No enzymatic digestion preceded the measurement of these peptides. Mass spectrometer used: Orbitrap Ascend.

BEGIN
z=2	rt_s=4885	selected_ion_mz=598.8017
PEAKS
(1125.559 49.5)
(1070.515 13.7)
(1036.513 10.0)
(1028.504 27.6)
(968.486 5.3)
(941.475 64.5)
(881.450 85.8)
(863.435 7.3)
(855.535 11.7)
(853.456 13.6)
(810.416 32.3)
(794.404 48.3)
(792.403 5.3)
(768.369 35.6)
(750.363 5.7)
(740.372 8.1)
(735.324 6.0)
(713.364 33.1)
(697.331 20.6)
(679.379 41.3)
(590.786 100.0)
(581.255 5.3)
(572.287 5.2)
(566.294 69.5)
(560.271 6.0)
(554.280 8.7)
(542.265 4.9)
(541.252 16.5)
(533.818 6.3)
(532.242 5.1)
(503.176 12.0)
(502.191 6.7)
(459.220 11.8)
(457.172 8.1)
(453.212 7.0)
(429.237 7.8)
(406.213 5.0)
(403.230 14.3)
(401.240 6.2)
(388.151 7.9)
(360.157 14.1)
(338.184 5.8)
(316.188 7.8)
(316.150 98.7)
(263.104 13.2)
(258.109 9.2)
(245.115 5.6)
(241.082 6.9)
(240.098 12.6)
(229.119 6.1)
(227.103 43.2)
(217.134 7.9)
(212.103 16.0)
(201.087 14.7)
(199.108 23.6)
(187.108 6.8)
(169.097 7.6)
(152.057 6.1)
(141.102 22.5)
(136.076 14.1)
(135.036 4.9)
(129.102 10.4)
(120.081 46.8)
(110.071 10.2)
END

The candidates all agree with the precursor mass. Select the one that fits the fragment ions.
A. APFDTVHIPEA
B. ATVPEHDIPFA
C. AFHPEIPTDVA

A
Per candidate, the matched b and y ions number 10 for A, 3 for B and 3 for C.

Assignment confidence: confident
Fragment ions:
  110.071 immonium H
  120.081 immonium F
  141.102 a2
  169.097 b2
  199.108 internal-PE-CO
  201.087 y2-H2O
  227.103 internal-PE
  263.104 internal-FD
  316.150 y3
  338.184 internal-TVH
  360.157 internal-PFD
  429.237 y4
  453.212 internal-DTVH
  532.242 b5
  554.280 b10++
  560.271 internal-PFDTV
  566.294 y5
  697.331 internal-PFDTVH
  740.372 a7
  750.363 b7-H2O
  768.369 b7
  853.456 a8
  863.435 b8-H2O
  881.450 b8
  1028.504 y9
  1125.559 y10
Another precursor seems to contribute: QEFDIYREV (2+), giving b2 258.109, y3 403.230, y5 679.379, y6 794.404, y7 941.475, y8 1070.515